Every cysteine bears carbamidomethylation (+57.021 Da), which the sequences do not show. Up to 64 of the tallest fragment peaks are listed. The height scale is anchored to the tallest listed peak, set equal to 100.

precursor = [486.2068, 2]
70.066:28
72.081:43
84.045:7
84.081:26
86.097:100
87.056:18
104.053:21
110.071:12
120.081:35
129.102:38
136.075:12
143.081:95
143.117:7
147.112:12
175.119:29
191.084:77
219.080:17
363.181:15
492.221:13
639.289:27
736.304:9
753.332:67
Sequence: SMNFEGMR
How sure: near certain, 99%
Modifications: none
Matched intensity: 47%
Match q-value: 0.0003
Taxon: Pseudomonas putida
Observed mass: 970.399 Da
Order taken from the database: S1-M2, G6-M7
Fragment assignments:
70.066:28 [?]
72.081:43 [?]
84.045:7 [E-H2O immonium]
84.081:26 [?]
86.097:100 [?]
87.056:18 [N immonium]
104.053:21 [M immonium]
110.071:12 [?]
120.081:35 [F immonium]
129.102:38 [?]
136.075:12 [?]
143.081:95 [?]
143.117:7 [?]
147.112:12 [?]
175.119:29 [y1]
191.084:77 [a2]
219.080:17 [b2]
363.181:15 [y3]
492.221:13 [y4]
639.289:27 [y5]
736.304:9 [y6-NH3]
753.332:67 [y6]

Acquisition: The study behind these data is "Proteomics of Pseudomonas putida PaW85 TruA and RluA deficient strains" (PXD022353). Sample from Pseudomonas putida KT2440. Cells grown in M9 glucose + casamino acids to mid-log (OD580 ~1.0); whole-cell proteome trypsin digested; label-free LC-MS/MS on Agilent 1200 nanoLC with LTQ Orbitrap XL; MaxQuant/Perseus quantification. Experimental condition: strain: PaW85 (KT2440 isogenic); material: whole cells; genotype: rluA deletion; medium: M9 glucose + casamino acids; time: mid-log phase. Digestion was done with trypsin. Recorded on LTQ Orbitrap XL.